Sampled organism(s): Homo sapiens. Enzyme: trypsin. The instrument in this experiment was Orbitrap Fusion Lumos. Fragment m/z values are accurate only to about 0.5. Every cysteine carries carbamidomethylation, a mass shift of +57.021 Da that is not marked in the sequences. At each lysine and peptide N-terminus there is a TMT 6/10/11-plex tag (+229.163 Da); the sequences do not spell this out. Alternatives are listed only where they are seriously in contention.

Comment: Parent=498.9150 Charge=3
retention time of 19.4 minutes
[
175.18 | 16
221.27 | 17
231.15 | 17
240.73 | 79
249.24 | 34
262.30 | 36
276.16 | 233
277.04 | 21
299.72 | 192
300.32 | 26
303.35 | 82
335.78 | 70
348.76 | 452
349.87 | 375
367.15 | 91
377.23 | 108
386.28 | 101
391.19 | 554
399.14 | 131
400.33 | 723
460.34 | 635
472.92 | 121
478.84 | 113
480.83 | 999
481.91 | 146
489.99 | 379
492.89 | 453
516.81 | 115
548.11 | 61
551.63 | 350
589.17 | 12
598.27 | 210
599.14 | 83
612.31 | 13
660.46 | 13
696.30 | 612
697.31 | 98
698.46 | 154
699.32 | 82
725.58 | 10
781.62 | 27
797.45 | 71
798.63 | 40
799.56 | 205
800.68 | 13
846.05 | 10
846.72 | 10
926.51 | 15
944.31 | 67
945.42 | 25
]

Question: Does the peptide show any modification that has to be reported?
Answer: Affirmative: phosphorylation on S8.

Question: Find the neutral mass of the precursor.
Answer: Computed: 1493.723 Da. Method: (m/z − 1.00728) × 3.

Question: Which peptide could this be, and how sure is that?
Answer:
- HIAFTPES(ph)QR	99%

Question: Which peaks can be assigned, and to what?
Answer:
m/z 400.33: b(5)²⁺
m/z 696.30: y(5)
m/z 492.89: prec-H2O³⁺
m/z 348.76: y(5)²⁺
m/z 551.63: b(3)
m/z 276.16: b(3)²⁺
m/z 598.27: y(5)-H3PO4
m/z 799.56: b(5)
m/z 299.72: y(5)-H3PO4²⁺
m/z 698.46: b(4)
m/z 399.14: y(6)²⁺
m/z 472.92: y(7)²⁺
m/z 697.31: y(5) 13C
m/z 367.15: b(1)
m/z 303.35: y(2)
m/z 699.32: b(4) 13C
m/z 240.73: b(2)²⁺
m/z 797.45: y(6)
m/z 944.31: y(7)
m/z 548.11: b(8)-H3PO4²⁺
m/z 798.63: y(6) 13C
m/z 781.62: b(5)-H2O
m/z 945.42: y(7) 13C
m/z 800.68: b(5) 13C